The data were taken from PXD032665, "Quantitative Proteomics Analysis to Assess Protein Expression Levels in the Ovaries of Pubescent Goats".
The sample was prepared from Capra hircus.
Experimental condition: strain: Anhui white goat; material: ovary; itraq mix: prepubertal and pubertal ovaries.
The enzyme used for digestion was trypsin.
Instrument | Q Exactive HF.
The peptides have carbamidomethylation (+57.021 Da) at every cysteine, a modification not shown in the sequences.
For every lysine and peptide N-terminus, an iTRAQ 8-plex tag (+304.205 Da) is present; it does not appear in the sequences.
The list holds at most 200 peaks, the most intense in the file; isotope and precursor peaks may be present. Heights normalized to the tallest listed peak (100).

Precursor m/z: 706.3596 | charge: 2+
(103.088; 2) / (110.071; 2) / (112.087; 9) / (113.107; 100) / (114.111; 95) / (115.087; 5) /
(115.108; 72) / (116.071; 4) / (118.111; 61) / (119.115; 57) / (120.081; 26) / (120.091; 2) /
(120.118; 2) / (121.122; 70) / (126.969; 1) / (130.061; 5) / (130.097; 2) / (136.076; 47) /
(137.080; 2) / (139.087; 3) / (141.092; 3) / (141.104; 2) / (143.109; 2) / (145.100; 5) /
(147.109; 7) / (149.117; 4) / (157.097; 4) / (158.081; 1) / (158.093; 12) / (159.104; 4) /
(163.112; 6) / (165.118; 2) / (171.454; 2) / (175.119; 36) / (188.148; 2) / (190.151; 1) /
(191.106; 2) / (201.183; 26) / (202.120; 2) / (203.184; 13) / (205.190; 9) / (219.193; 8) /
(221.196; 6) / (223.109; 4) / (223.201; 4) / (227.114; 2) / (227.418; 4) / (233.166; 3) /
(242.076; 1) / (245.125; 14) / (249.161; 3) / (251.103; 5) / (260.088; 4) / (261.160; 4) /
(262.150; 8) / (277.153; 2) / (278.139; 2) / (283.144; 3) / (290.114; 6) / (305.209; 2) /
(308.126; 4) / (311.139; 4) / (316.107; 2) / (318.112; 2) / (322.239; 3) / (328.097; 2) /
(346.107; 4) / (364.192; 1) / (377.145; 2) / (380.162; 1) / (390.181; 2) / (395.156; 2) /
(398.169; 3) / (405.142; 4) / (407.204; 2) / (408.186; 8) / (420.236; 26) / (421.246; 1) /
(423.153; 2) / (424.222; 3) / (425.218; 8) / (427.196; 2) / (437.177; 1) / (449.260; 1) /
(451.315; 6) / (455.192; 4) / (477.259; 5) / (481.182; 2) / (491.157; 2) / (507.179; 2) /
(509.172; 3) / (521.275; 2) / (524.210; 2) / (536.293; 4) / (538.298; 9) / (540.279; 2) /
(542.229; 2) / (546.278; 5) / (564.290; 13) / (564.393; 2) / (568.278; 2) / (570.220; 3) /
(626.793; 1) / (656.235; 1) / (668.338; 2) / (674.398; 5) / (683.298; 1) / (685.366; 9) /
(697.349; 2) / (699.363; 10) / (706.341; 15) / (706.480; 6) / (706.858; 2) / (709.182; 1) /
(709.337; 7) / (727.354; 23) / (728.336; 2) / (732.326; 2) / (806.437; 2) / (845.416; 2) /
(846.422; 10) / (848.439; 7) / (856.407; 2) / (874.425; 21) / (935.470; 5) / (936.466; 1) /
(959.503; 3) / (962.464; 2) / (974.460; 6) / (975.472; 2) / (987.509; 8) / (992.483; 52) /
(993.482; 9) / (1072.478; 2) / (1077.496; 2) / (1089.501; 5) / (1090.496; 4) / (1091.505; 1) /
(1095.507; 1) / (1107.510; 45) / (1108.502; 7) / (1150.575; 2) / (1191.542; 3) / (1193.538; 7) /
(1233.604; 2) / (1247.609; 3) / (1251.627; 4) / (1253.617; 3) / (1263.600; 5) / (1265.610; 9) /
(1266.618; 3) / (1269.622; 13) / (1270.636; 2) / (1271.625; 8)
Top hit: DGSYFLYSR
Confidence: firm
Modifications: only the fixed ones | Elemental formula: C58[13C]7H94N15[15N]O19 | Matched intensity: 67% | Backbone bonds with an ion: 8 of 8
Fragment ions: tag reporter (113.11); tag reporter (114.11); tag reporter (115.11); tag reporter (121.12); tag reporter (118.11); tag reporter (119.12); y8 (992.48); Imm-Y (136.08); y1 (175.12); b1 (420.24); b4 (727.35); b5 (874.43); y2-NH3 (245.13); b3 (564.29); y1-NH3 (158.09); a4 (699.36); y8 13C (993.48); y4 (538.30); y5 (685.37); Imm-R-NH3 (112.09); y3-NH3 (408.19); b6 (987.51); y3 (425.22); y2 (262.15); b4-H2O (709.34); y6 (848.44); int GSY-H2O (290.11); y8-H2O (974.46); b3-H2O (546.28); y7 (935.47); b2 (477.26); int SY (251.10); int YF (311.14); int GSY (308.13); int GSYF (455.19); int SY-CO (223.11); a3 (536.29); int FL (261.16); int YFL (424.22); int YF-CO (283.14); int FL-CO (233.17); int LY-CO (249.16); int SYF (398.17); tag reporter (120.12); precursor-H2O 2+ (697.35); b5-H2O (856.41); b7 (1150.58); y4-NH3 (521.28); int LY (277.15); y3-H2O (407.20); y5-NH3 (668.34); Imm-Y 13C (137.08); a2 (449.26); y7 13C (936.47); int SYF-H2O (380.16)